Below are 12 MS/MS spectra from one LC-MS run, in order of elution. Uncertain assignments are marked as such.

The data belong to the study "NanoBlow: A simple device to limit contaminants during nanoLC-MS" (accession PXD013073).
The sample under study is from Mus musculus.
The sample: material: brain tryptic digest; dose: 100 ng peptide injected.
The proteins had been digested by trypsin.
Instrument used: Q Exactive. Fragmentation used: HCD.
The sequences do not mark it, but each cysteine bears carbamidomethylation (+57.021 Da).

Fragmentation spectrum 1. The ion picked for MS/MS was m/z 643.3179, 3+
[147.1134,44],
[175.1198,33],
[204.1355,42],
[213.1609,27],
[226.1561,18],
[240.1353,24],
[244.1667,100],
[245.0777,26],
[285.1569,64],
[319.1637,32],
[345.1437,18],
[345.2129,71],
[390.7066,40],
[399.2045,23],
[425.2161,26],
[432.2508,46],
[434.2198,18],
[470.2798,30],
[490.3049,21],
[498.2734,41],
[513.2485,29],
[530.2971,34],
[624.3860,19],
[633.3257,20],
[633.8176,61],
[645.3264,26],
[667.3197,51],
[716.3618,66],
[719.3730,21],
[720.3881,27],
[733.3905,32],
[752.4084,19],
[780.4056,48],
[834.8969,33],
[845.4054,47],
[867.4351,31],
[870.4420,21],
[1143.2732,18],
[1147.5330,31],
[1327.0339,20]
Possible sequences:
- GRDPSPGLSSQEAN[Deamidated]GQPTK with an M+1 precursor | probable, 90%
Formula: C78H127N25O32; Monoisotopic mass: 1925.9079 Da; Matched intensity: 43%; Backbone bonds with an ion: 10 of 18; Source protein: RELT-like protein 2 (Rell2, Q8BRJ3); Precursor neutral mass: 1926.932 Da (M+1 peak)
Annotated peaks: y1 = 147.1134; internal SQE = 345.1437; y3 = 345.2129; b8++ = 390.7066; b9-H2O++ = 425.2161; b9++ = 434.2198; b5 = 513.2485; y5 = 530.2971; y6 = 645.3264; b7 = 667.3197; y7 = 716.3618; a8 = 752.4084; b8 = 780.4056; y8 = 845.4054; b9 = 867.4351; y11 = 1147.5330

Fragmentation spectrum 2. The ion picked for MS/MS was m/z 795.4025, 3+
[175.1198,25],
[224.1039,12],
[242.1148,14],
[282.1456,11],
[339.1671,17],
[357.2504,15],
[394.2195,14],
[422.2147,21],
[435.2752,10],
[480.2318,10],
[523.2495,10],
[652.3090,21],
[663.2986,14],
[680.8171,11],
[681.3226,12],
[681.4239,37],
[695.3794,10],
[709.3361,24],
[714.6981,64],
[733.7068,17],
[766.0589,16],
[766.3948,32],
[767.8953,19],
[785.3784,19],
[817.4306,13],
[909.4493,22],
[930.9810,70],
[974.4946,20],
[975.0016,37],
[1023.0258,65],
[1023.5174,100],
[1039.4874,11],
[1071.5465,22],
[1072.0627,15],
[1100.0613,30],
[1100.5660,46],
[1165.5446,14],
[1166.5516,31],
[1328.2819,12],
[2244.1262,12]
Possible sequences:
- SPGPPSPMVAQGTQTPHRPSTPR with an M+1 precursor | possible, 40%
- SPGPPSPMVAQGTQ[Deamidated]TPHRPSTPR | unlikely, 25%
- SPGPPSPMVAQ[Deamidated]GTQTPHRPSTPR | unlikely, 20%
Source protein: Protein bassoon (Bsn, O88737); Precursor neutral mass: 2383.186 Da (M+1 peak)
Annotated peaks (first sequence): y1 = 175.1198; b3-H2O = 224.1039; b3 = 242.1148; internal PPS = 282.1456; b4 = 339.1671; b6 = 523.2495; y20+++ = 714.6981; y21+++ = 733.7068; y22+++ = 766.0589; y22+++ isotope = 766.3948; y17++ = 930.9810; y18++ = 974.4946; y18++ isotope = 975.0016; y19++ = 1023.0258; y20++ = 1071.5465; y21++ = 1100.0613; y21++ isotope = 1100.5660

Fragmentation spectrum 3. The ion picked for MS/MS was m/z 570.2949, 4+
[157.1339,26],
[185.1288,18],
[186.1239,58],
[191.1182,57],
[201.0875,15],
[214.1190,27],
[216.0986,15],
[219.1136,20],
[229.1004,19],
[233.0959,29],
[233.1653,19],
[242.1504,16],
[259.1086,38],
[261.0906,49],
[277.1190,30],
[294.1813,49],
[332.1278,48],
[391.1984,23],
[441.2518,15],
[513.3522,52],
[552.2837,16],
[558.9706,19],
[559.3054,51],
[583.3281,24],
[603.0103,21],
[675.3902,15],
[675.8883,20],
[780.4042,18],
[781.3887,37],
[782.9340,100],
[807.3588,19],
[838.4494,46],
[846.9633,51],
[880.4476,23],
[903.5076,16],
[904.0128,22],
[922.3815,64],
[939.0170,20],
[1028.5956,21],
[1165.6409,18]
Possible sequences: no confident match
Precursor neutral mass: 2277.150 Da

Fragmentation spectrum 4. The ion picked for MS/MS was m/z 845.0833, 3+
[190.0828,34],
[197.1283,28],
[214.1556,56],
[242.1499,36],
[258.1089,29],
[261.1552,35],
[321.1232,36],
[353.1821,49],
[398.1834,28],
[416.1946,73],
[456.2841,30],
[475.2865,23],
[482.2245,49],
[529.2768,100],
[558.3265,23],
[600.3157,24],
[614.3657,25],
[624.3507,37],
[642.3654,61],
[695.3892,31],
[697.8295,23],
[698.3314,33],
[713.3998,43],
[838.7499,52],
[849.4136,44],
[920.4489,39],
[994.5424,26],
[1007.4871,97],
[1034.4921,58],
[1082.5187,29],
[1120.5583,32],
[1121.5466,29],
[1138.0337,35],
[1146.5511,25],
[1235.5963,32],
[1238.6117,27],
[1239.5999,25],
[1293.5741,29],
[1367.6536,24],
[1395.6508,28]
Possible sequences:
- QLQELEDKQNADISAMQDTINK with an M+1 precursor | possible, 45%
- QLQELEDKQN[Deamidated]ADISAMQDTINK | unlikely, 20%
- QLQELEDKQ[Deamidated]NADISAMQDTINK | unlikely, 15%
- QLQ[Deamidated]ELEDKQNADISAMQDTINK | unlikely, 5%
Source protein: Neurofilament light polypeptide (Nefl, P08551); Precursor neutral mass: 2532.228 Da (M+1 peak)
Annotated peaks (first sequence): a2 = 214.1556; b2 = 242.1499; internal QE = 258.1089; y2 = 261.1552; b3-NH3 = 353.1821; y4 = 475.2865; b4-NH3 = 482.2245; b12-H2O++ = 697.8295; b12-H2O++ isotope = 698.3314; prec-H2O+++ = 838.7499; y7 = 849.4136; y8 = 920.4489; y9 = 1007.4871; y10 = 1120.5583; y11 = 1235.5963

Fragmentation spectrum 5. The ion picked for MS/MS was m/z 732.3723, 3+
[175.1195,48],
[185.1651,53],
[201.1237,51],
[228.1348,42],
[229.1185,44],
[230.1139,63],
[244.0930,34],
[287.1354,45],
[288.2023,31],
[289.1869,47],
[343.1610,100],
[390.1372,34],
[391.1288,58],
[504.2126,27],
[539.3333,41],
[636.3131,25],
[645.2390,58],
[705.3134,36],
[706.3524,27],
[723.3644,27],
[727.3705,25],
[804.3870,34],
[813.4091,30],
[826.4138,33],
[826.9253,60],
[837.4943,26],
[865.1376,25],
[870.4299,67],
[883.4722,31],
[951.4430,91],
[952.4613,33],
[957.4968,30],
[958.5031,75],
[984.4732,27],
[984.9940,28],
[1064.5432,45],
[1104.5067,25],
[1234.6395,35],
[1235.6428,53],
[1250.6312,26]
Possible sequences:
- GGIDINTCNQN[Deamidated]GLNALHLAAK | possible, 55%
- GGIDINTCN[Deamidated]QNGLNALHLAAK | unlikely, 20%
- GGIDINTCNQ[Deamidated]NGLNALHLAAK | unlikely, 10%
Source protein: Ankyrin-2 (Ank2, Q8C8R3); Precursor neutral mass: 2194.095 Da
Annotated peaks (first sequence): y2-NH3 = 201.1237; b3 = 228.1348; y3 = 289.1869; b4 = 343.1610; y5 = 539.3333; y15++ = 813.4091; y8 = 837.4943; y16++ = 870.4299

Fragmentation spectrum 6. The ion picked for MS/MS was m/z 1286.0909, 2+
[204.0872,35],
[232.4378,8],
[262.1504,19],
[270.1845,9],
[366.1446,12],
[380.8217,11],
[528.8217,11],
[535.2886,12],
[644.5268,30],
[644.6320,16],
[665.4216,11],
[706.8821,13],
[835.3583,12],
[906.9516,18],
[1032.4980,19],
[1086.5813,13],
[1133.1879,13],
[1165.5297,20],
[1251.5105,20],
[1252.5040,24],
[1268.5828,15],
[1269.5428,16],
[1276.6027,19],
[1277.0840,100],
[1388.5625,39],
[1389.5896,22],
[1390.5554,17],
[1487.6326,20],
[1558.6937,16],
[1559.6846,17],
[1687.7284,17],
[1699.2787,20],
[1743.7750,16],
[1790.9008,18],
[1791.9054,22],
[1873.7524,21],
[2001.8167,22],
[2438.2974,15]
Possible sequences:
- QLNTIQN[Deamidated]AEAVHFFCNYEESR | unlikely, 35%
- QLNTIQ[Deamidated]NAEAVHFFCNYEESR | unlikely, 15%
- QLNTIQNAEAVHFFCNYEESR with an M+1 precursor | unlikely, 15%
- QLN[Deamidated]TIQNAEAVHFFCNYEESR | unlikely, 15%
Precursor neutral mass: 2570.167 Da
Annotated peaks (first sequence): y2 = 262.1504; y13-H2O++ = 835.3583; y19++ = 1165.5297; y9 = 1251.5105; y9 isotope = 1252.5040; prec-H2O++ = 1277.0840; y10 = 1388.5625; y11 = 1487.6326; y12 = 1558.6937; y12 isotope = 1559.6846; y13 = 1687.7284; y15 = 1873.7524; y16 = 2001.8167

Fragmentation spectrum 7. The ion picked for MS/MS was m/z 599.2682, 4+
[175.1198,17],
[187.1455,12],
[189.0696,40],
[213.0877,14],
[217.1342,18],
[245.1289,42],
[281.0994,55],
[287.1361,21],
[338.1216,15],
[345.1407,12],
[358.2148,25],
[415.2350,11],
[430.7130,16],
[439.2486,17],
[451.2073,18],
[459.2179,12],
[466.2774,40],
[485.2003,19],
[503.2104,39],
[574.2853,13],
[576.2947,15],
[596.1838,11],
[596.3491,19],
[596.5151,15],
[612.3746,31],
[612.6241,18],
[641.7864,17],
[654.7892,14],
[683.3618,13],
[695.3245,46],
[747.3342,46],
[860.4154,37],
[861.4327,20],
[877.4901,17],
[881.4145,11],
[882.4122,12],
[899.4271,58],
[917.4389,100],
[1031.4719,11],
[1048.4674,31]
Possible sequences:
- TGQTDPFLGMMMGLGGGMDFDSK with an M+1 precursor | probable, 90%
Formula: C101H157N25O34S4; Monoisotopic mass: 2392.0208 Da; Matched intensity: 40%; Backbone bonds with an ion: 6 of 22; Source protein: NAD-dependent protein deacetylase sirtuin-2 (Sirt2, Q8VDQ8); Precursor neutral mass: 2393.044 Da (M+1 peak)
Annotated peaks: b3 = 287.1361; internal QTD = 345.1407; internal PFL = 358.2148; internal PFLG = 415.2350; b5-H2O = 485.2003; b5 = 503.2104; b7 = 747.3342; b8 = 860.4154; b9-H2O = 899.4271; b9 = 917.4389; b10 = 1048.4674

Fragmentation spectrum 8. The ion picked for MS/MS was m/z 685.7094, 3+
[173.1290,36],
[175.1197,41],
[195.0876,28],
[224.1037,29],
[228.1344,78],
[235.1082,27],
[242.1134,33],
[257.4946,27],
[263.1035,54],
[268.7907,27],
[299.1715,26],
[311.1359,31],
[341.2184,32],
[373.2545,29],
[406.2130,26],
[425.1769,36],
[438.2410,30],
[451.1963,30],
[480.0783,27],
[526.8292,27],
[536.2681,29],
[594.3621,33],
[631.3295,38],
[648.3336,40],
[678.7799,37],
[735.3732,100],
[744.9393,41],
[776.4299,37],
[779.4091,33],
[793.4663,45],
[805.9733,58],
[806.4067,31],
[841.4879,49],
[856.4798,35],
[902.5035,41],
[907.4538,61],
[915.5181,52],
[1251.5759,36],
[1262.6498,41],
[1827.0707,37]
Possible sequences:
- AAGPGNLVLPGSLTASLECVK with an M+1 precursor | probable, 90%
Formula: C89H152N24O29S; Monoisotopic mass: 2053.0878 Da; Matched intensity: 33%; Backbone bonds with an ion: 6 of 20; Source protein: APC membrane recruitment protein 2 (Amer2, Q8CCJ4); Precursor neutral mass: 2054.106 Da (M+1 peak)
Annotated peaks: internal PGS-H2O = 224.1037; internal PGS = 242.1134; y3 = 406.2130; b6-NH3 = 451.1963; internal PGNLVL = 594.3621; y12++ = 631.3295; y5 = 648.3336; y6 = 735.3732; b9-NH3 = 776.4299; b9 = 793.4663; y7 = 806.4067; y8 = 907.4538

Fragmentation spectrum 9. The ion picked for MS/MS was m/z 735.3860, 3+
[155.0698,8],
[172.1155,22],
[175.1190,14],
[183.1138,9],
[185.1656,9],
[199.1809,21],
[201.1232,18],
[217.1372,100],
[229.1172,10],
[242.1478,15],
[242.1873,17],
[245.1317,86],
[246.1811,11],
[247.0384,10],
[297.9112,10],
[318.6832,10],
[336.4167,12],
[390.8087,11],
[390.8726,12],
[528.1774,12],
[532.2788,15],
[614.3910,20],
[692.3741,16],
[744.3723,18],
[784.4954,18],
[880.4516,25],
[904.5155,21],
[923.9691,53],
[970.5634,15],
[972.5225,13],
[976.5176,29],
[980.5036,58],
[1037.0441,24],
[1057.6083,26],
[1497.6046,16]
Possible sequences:
- MLISSEDVLHSWAVPSLGLK + a sodium ion in place of a proton (+21.982 Da) (site open) | possible, 40%
Precursor neutral mass: 2203.136 Da
Annotated peaks: internal IS-H2O = 183.1138; internal IS = 201.1232; a2 = 217.1372; y2-H2O = 242.1873; b2 = 245.1317; b5 = 532.2788; y6 = 614.3910; y8 = 784.4954; y16++ = 880.4516; y17++ = 923.9691; y9 = 970.5634; y18++ = 980.5036; y19++ = 1037.0441; y10 = 1057.6083

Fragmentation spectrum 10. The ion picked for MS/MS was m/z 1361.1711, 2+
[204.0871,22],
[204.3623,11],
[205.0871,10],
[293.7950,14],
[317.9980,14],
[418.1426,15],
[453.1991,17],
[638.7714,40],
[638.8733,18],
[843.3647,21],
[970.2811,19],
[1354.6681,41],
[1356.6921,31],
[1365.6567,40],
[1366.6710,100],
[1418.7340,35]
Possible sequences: not identified
Precursor neutral mass: 2720.328 Da

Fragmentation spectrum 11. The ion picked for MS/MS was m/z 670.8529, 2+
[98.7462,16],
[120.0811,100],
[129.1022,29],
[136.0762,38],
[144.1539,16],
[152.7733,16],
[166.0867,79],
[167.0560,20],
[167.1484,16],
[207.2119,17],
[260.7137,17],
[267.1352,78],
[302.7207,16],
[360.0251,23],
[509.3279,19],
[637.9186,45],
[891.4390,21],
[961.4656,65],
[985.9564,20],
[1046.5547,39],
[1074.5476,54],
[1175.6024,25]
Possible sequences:
- KHLEHNYRSR with an M+1 precursor | possible, 60%
Precursor neutral mass: 1339.691 Da (M+1 peak)
Annotated peaks: imm. Y = 136.0762; y7 = 961.4656; y8 = 1074.5476

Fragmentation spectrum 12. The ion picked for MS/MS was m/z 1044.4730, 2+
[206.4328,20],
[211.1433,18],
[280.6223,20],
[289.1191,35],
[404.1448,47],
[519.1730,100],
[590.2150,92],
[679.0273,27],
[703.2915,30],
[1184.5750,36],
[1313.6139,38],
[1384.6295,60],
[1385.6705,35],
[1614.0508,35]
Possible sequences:
- EALQCTAYPEVQSFCQR with an M+1 precursor | possible, 55%
- EALQ[Deamidated]CTAYPEVQSFCQR | unlikely, 5%
Precursor neutral mass: 2086.931 Da (M+1 peak)
Annotated peaks (first sequence): y10 = 1313.6139; y11 = 1384.6295